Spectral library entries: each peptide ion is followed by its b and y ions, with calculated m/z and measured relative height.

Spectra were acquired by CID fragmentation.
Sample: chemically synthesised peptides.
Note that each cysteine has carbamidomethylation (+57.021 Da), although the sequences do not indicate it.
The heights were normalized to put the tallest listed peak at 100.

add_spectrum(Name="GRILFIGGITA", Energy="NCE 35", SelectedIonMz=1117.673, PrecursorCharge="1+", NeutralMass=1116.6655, ions={327.2139: (15, "b3"), 440.2980: (12, "b4"), 587.3664: (36, "b5"), 700.4504: (18, "b6"), 757.4719: (47, "b7"), 791.4662: (18, "y8"), 814.4934: (62, "b8"), 927.5775: (61, "b9"), 1028.6251: (100, "b10")})

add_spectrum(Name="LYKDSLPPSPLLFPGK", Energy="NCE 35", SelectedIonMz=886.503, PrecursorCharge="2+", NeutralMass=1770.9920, ions={277.1547: (1, "b2"), 301.1870: (3, "y3"), 405.2496: (1, "b3"), 448.2554: (2, "y4"), 457.7527: (1, "b8++"), 478.2842: (1, "y9++"), 501.2687: (1, "b9++"), 520.2766: (3, "b4"), 561.3395: (1, "y5"), 583.3526: (1, "y11++"), 606.3372: (1, "b11++"), 607.3086: (3, "b5"), 674.4236: (1, "y6"), 684.3821: (1, "y13++"), 720.3926: (44, "b6"), 748.4296: (7, "y14++"), 771.4763: (3, "y7"), 784.9398: (1, "b14++"), 813.4505: (1, "b15++"), 817.4454: (2, "b7"), 829.9612: (1, "y15++"), 858.5084: (10, "y8"), 914.4982: (1, "b8"), 955.5612: (4, "y9"), 1001.5302: (1, "b9"), 1052.6139: (100, "y10"), 1098.5830: (3, "b10"), 1165.6980: (4, "y11"), 1211.6670: (1, "b11"), 1252.7300: (4, "y12"), 1324.7511: (4, "b12"), 1367.7570: (6, "y13"), 1471.8196: (11, "b13"), 1495.8519: (1, "y14"), 1568.8723: (1, "b14"), 1625.8938: (1, "b15"), 1658.9152: (1, "y15")})

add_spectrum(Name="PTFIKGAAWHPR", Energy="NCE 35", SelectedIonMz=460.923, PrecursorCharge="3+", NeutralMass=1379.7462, ions={136.5895: (1, "y2++"), 175.1190: (3, "y1"), 199.1077: (10, "b2"), 205.1190: (3, "y3++"), 272.1717: (18, "y2"), 294.1812: (1, "b5++"), 298.1586: (5, "y4++"), 333.6772: (4, "y5++"), 346.1761: (5, "b3"), 358.2105: (6, "b7++"), 369.1957: (1, "y6++"), 393.7291: (2, "b8++"), 397.7065: (15, "y7++"), 409.2306: (20, "y3"), 486.7687: (2, "b9++"), 518.2960: (16, "y9++"), 555.2982: (14, "b10++"), 587.3552: (3, "b5"), 591.8302: (100, "y10++"), 595.3099: (10, "y4"), 603.8246: (1, "b11++"), 642.3540: (77, "y11++"), 644.3766: (2, "b6"), 666.3470: (4, "y5"), 715.4138: (3, "b7"), 737.3842: (3, "y6"), 786.4509: (2, "b8"), 794.4056: (10, "y7"), 922.5006: (2, "y8"), 972.5302: (1, "b9"), 1035.5847: (1, "y9")})

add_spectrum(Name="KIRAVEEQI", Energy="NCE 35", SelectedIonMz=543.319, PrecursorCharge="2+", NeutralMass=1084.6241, ions={235.1659: (1, "b4++"), 242.1863: (8, "b2"), 260.1605: (4, "y2"), 349.2214: (2, "b6++"), 389.2031: (1, "y3"), 398.2874: (5, "b3"), 413.7427: (6, "b7++"), 422.7298: (13, "y7++"), 469.3245: (45, "b4"), 477.7720: (100, "b8++"), 518.2457: (3, "y4"), 568.3929: (11, "b5"), 617.3141: (1, "y5"), 688.3512: (2, "y6"), 697.4355: (16, "b6"), 826.4781: (20, "b7"), 844.4523: (5, "y7"), 954.5367: (3, "b8"), 957.5364: (7, "y8")})

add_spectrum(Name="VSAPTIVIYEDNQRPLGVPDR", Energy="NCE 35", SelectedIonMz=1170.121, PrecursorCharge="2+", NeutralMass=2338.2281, ions={355.1976: (1, "b4"), 387.1987: (18, "y3"), 456.2453: (2, "b5"), 486.2671: (8, "y4"), 543.2885: (9, "y5"), 569.3293: (8, "b6"), 576.3176: (56, "y10++"), 633.8311: (15, "y11++"), 656.3726: (3, "y6"), 668.3978: (7, "b7"), 698.3524: (1, "y12++"), 753.4254: (100, "y7"), 779.8840: (7, "y13++"), 781.4818: (7, "b8"), 836.4261: (12, "y14++"), 842.4387: (5, "b15++"), 885.9603: (13, "y15++"), 909.5265: (2, "y8"), 927.4915: (3, "b17++"), 942.5023: (13, "y16++"), 944.5452: (5, "b9"), 977.0256: (4, "b18++"), 993.0262: (3, "y17++"), 1037.5851: (8, "y9"), 1041.5526: (48, "y18++"), 1073.5878: (11, "b10"), 1077.0712: (18, "y19++"), 1120.5872: (12, "y20++"), 1151.6279: (92, "y10"), 1188.6146: (9, "b11"), 1266.6549: (20, "y11"), 1302.6576: (2, "b12"), 1395.6975: (3, "y12"), 1430.7162: (3, "b13"), 1558.7609: (9, "y13"), 1586.8173: (55, "b14"), 1671.8448: (4, "y14"), 1683.8701: (1, "b15"), 1770.9133: (3, "y15"), 1796.9541: (9, "b16"), 1853.9756: (7, "b17"), 1953.0439: (28, "b18")})

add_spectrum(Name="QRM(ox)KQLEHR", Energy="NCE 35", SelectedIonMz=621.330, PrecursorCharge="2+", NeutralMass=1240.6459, ions={175.1190: (3, "y1"), 285.1670: (35, "b2"), 312.1779: (3, "y2"), 344.6816: (6, "b5++"), 401.2236: (8, "b6++"), 405.7327: (18, "y6++"), 432.2024: (6, "b3"), 441.2205: (4, "y3"), 479.2504: (53, "y7++"), 554.3045: (23, "y4"), 557.3009: (100, "y8++"), 560.2973: (13, "b4"), 682.3631: (17, "y5"), 688.3559: (11, "b5"), 801.4399: (12, "b6"), 810.4581: (20, "y6"), 930.4825: (1, "b7"), 957.4935: (37, "y7"), 1067.5415: (5, "b8"), 1113.5946: (33, "y8")})

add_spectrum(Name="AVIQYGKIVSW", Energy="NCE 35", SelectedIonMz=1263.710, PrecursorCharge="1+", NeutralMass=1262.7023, ions={391.1976: (1, "y3"), 412.2554: (3, "b4"), 504.2816: (3, "y4"), 575.3188: (12, "b5"), 632.3402: (15, "b6"), 632.3766: (15, "y5"), 689.3981: (34, "y6"), 760.4352: (20, "b7"), 852.4614: (13, "y7"), 873.5193: (100, "b8"), 972.5877: (95, "b9"), 980.5200: (5, "y8"), 1059.6198: (41, "b10"), 1093.6040: (8, "y9"), 1192.6725: (1, "y10")})

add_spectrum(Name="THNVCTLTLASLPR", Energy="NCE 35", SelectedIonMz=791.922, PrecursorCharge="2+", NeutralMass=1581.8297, ions={239.1139: (29, "b2"), 272.1717: (16, "y2"), 353.1568: (19, "b3"), 379.2320: (6, "y7++"), 385.2558: (11, "y3"), 452.2252: (26, "b4"), 464.2213: (1, "b8++"), 472.2878: (26, "y4"), 486.2979: (1, "y9++"), 543.3250: (40, "y5"), 556.2819: (1, "b10++"), 566.3132: (2, "y10++"), 599.7979: (2, "b11++"), 612.2559: (11, "b5"), 656.3399: (20, "b12++"), 656.4090: (20, "y6"), 704.8663: (2, "b13++"), 713.3035: (7, "b6"), 741.3983: (15, "y13++"), 757.4567: (39, "y7"), 826.3876: (16, "b7"), 870.5407: (15, "y8"), 927.4353: (10, "b8"), 971.5884: (27, "y9"), 1040.5193: (18, "b9"), 1111.5564: (24, "b10"), 1131.6190: (81, "y10"), 1198.5885: (11, "b11"), 1230.6875: (39, "y11"), 1311.6726: (10, "b12"), 1344.7303: (100, "y12"), 1408.7253: (2, "b13")})